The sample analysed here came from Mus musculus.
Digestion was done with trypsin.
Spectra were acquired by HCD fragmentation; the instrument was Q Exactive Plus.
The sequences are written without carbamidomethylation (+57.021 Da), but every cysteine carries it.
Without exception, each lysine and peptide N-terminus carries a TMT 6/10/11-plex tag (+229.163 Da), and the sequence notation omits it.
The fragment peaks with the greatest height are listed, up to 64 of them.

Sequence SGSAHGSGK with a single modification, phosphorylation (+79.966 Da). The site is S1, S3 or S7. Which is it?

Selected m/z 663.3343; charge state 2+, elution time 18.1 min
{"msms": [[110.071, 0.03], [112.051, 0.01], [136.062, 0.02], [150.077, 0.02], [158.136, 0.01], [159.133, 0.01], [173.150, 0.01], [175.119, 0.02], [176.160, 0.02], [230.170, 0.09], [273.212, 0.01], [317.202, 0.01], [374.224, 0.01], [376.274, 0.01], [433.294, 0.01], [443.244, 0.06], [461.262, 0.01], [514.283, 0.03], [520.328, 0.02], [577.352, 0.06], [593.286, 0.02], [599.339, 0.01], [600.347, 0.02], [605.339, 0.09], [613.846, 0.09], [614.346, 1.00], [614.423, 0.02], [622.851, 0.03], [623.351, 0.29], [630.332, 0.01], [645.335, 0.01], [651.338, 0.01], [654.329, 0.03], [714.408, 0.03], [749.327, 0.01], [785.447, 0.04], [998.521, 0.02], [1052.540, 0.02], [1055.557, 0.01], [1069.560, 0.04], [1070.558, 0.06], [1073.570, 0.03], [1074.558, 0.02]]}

ion(s): b1 at 317.202 and b2 at 374.224 | fits: S3 | does not fit: S1. Take y4 at 577.352, y5 at 714.408 and y6 at 785.447: this evidence fits S3 and not S7. Position of the modification: S3. Written out: SGS[+79.9663]AHGSGK.

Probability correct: 99%
Fragment annotation: y1 +K = 376.274; y2 +G = 433.294; y3 +S = 520.328; y4 +G = 577.352; y5 +H = 714.408; y6 +A = 785.447; b1 +S = 317.202; b2 +G = 374.224; b3-H3PO4 = 443.244; b4-H3PO4 = 514.283; b5-H3PO4 = 651.338; parent-H3PO4 2+ = 614.346; parent-H2O 2+ = 654.329; imm H = 110.071; tag ion = 230.170